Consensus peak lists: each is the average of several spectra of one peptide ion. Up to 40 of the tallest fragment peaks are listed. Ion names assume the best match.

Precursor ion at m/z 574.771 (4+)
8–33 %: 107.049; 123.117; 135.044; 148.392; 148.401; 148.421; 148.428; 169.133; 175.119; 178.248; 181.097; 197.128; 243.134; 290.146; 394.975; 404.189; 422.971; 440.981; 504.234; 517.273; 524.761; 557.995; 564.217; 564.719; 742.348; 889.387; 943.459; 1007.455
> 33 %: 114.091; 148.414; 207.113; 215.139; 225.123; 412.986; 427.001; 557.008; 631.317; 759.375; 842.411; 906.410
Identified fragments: 175.119 is y1; 290.146 is y2; 404.189 is y3; 517.273 is y4; 631.317 is y5; 759.375 is y6; 906.410 is y7; 1007.455 is y8; 504.234 is y8++; 742.348 is y6-NH3; 842.411 is y7-CH4SO; 889.387 is y7-NH3; 943.459 is y8-CH4SO
Leading candidate: GVGDGGLFSGGEKQTM[Oxidation]QNLNDR - 90%
Formula: C93H150N30O36S | Theoretical neutral mass: 2295.0550 Da | From protein: Keratin, type I cytoskeletal 24 (KRT24, Q2M2I5) | Residues: 129-150 | Protein's organism: Homo sapiens | Order taken from the database: G1-Q14

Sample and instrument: The sample was prepared from Homo sapiens. Fragmentation method: HCD.